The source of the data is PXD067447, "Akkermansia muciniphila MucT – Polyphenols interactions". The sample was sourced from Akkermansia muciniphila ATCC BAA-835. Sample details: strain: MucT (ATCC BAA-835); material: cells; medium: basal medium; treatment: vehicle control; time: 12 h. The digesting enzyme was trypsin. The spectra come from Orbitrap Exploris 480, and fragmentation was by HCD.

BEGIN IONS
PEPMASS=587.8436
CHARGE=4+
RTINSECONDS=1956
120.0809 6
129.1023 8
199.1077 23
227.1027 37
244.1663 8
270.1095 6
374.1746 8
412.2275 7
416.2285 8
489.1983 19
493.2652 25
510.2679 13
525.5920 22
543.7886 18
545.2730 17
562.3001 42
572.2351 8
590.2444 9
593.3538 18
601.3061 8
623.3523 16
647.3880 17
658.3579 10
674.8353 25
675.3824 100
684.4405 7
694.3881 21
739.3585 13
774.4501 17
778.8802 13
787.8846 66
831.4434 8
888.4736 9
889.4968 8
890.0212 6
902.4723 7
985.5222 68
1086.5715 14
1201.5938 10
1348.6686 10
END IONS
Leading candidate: EGTGILPGDAALIIDTKKPTLPK
Confidence: 60%
Fragment annotation:
593.3538: y17+++
244.1663: y2
129.1023: y1-H2O
270.1095: b3-H2O
Probable second peptide in the scan: KYGVNIVPEFDTPGHALSFTR, charge 4, m/z 587.81; its peaks: y4 510.2679, b5 562.3001, y5 623.3523, b6 675.3824, y6 694.3881, b7 774.4501, y7 831.4434, y8 888.4736, y9 985.5222, y10 1086.5715, y11 1201.5938, y12 1348.6686